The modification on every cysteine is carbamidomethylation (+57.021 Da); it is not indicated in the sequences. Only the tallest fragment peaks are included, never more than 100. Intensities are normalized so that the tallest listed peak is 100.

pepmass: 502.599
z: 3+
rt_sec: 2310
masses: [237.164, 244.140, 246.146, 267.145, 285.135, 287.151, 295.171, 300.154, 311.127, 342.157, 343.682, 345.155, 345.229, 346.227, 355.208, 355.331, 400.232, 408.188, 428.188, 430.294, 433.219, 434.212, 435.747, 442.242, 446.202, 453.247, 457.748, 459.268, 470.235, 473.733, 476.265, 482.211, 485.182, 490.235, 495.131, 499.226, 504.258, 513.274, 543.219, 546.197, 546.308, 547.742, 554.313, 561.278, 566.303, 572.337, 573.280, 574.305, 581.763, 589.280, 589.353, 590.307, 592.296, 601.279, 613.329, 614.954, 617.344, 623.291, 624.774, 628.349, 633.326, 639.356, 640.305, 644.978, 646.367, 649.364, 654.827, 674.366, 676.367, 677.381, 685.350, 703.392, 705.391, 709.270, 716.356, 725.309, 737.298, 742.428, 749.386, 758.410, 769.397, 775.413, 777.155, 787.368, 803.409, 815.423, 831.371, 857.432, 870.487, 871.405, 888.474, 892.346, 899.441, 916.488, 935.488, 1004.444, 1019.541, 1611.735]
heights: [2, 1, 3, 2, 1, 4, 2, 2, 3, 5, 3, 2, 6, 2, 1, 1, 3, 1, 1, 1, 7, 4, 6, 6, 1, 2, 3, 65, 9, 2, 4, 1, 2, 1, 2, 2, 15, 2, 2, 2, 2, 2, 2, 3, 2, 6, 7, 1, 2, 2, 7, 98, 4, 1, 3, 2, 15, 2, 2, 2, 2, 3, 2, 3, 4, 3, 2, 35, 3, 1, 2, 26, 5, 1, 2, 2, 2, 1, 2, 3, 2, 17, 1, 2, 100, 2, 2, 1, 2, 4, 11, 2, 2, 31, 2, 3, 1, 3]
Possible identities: {"FREALGELMNVAR": "99%"}
Molecular formula: C65H108N20O19S
Calculated monoisotopic mass: 1504.7820 Da
Intensity explained: 70%
Bond coverage: 8 of 12
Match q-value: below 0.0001
Source protein: Methionine--tRNA ligase (metG, A5FLM7)
Position in protein: 446-458
Protein's organism: Flavobacterium johnsoniae
Neutral mass: 1504.775 Da
Order taken from the database: F1-E3, V11-R13
Ion assignments: b2-NH3 287.151, internal LGE 300.154, y6-NH3(2+) 343.682, y3 345.229, b3 433.219, y4-NH3 442.242, y4 459.268, a4 476.265, b4 504.258, y5-NH3 573.280, y5 590.307, b5 617.344, a6 646.367, b6 674.366, y6 703.392, a7 775.413, b7 803.409, y7-NH3 815.423, b8 916.488

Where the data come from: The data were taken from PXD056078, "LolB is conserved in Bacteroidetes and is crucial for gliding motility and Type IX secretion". The sample under study is from Flavobacterium johnsoniae. Proteins were proteolysed with trypsin. The data come from timsTOF Pro.